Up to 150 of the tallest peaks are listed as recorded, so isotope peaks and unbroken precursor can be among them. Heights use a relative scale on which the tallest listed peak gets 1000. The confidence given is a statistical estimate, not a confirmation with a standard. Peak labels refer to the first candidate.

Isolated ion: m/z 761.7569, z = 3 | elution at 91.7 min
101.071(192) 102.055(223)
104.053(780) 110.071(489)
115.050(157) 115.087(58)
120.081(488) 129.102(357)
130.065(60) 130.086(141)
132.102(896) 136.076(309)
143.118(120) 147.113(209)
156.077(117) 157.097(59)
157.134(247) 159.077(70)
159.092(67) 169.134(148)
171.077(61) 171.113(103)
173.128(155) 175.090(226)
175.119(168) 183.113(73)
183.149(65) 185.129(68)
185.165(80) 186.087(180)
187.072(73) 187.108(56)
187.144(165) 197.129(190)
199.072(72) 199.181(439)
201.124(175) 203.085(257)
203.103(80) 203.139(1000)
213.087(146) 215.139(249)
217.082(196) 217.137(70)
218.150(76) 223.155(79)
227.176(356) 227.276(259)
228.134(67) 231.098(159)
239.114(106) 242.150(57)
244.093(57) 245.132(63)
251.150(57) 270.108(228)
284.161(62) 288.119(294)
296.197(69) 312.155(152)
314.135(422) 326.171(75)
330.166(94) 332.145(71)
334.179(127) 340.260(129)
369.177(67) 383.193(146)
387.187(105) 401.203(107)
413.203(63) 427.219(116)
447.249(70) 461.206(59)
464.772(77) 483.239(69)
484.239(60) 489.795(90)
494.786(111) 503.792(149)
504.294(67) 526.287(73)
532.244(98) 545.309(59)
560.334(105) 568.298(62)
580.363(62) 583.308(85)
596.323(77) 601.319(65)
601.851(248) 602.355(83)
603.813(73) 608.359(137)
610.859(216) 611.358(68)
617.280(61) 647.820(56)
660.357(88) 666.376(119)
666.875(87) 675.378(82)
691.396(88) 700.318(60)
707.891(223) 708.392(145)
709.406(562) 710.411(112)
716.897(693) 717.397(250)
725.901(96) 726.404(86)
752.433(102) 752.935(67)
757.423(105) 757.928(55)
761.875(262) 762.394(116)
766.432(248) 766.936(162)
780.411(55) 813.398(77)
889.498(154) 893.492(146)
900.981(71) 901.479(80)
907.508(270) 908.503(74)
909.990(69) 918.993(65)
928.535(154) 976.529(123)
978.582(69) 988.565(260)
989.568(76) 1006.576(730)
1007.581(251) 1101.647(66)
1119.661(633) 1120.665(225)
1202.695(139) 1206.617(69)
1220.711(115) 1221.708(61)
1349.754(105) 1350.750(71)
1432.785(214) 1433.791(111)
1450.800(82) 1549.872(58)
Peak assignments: y2 203.139; y1 132.102; imm(M) 104.053; b9 1006.576; b13-H2O 2+ 716.897; b10 1119.661; b6 709.406; imm(H) 110.071; a2 199.181; int(TET-H2O) 314.135; b2 227.176; int(ADT) 288.119; b8 907.508; b9-H2O 988.565; int(MA) 203.085; b9 13C 1007.581; b13-H2O 2+ 13C 717.397; int(LT) 215.139; b11-H2O 2+ 601.851; b14-H2O 2+ 766.432; int(ADT-H2O) 270.108; int(MA-CO) 175.090; b10 13C 1120.665; imm(E) 102.055; b11 2+ 610.859; b13-H2O 1432.785; int(DT) 217.082; int(LT-H2O) 197.129; int(TV) 201.124; int(LT-CO) 187.144; b14-H2O 2+ 13C 766.936; int(TE) 231.098; int(TV-CO) 173.128; b8-H2O 889.498; int(ETV-H2O) 312.155; b9 2+ 503.792; int(TE-H2O) 213.087; b11-H2O 1202.695; b5 608.359; b3 340.260; y3 334.179; int(VA-CO) 143.118; b12-H2O 2+ 666.376; b11 1220.711; b6 13C 710.411; b13-H2O 13C 1433.791; b9-H2O 2+ 494.786; int(ETVA) 401.203; int(HT) 239.114; b12 1349.754; int(TVAD) 387.187; b10 2+ 560.334; int(VA) 171.113; b13 2+ 725.901; int(ETV) 330.166; b6-H2O 691.396; b12-H2O 2+ 13C 666.875; b13 2+ 13C 726.404; b11-H2O 2+ 13C 602.355; b12 2+ 675.378; b13 1450.800; int(TE-CO) 203.103; b9-H2O 13C 989.568; int(AD) 187.072; int(TV-H2O) 183.113; int(DT-H2O) 199.072; int(TET) 332.145; b12 13C 1350.750; int(AD-CO) 159.077; int(LM-CO) 217.137; b17-H2O 2+ 909.990; a9 978.582; int(LMHT) 483.239; b11 2+ 13C 611.358; y2-H2O 185.129; b9 2+ 13C 504.294; b10-H2O 1101.647; b17 2+ 918.993; int(LM) 245.132; a5 580.363; b11 13C 1221.708; int(DTLM) 461.206; b14 1549.872
Peptide: ILLMHTPTVLTETVADTLMAL, fairly high, 90%
Calculated monoisotopic mass: 2282.2266 Da; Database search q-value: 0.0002; Order not shown by the fragments: M4-H5, P7-T8, A15-T17

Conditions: The peptides come from proteins digested with trypsin. Fragmented using HCD.